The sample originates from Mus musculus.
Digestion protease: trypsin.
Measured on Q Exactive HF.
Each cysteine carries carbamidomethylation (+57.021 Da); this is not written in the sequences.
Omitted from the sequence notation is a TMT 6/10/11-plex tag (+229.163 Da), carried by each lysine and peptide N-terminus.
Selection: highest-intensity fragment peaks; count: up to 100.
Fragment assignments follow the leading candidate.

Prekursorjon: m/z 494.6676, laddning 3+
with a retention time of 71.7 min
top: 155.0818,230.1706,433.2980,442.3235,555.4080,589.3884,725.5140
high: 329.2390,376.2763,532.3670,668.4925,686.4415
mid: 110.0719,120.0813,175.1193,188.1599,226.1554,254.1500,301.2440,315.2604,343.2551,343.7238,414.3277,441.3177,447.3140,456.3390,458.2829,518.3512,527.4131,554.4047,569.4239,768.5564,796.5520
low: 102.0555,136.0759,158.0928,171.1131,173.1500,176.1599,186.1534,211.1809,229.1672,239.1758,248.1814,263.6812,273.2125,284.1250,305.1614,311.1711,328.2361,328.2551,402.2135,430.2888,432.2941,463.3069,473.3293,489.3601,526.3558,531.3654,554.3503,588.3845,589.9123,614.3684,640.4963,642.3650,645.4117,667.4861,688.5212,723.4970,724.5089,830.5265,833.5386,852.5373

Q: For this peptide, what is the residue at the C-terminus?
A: Lysine (K)

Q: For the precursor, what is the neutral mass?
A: Using (m/z − 1.00728) × 3, the mass is 1480.981 Da.

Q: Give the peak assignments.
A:
- 376.2763: y1+ +K
- 433.2980: y2+ +G
- 532.3670: y3+ +V
- 589.3884: y4+ +G
- 686.4415: y5+ +P
- 343.7238: y5++
- 329.2390: b1+ +V
- 442.3235: b2+ +L
- 555.4080: b3+ +L
- 668.4925: b4+ +L
- 725.5140: b5+ +G
- 796.5520: b6+ +A
- 301.2440: a1+
- 414.3277: a2+
- 527.4131: a3+
- 640.4963: a4+
- 768.5564: a6+
- 155.0818: int(PG)
- 171.1131: int(LG)
- 254.1500: int(PGV)
- 311.1711: int(PGVG)
- 230.1706: tag ion

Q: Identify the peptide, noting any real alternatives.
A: VLLLGAPGVGK
Est. probability: 0.99

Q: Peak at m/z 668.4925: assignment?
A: m/z 668.4925, ion b4+, the first 4 residues (VLLL), charge 1+.

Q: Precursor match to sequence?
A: Expected m/z 494.6655; deviation +4.2 ppm.

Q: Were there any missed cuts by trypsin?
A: No site was missed.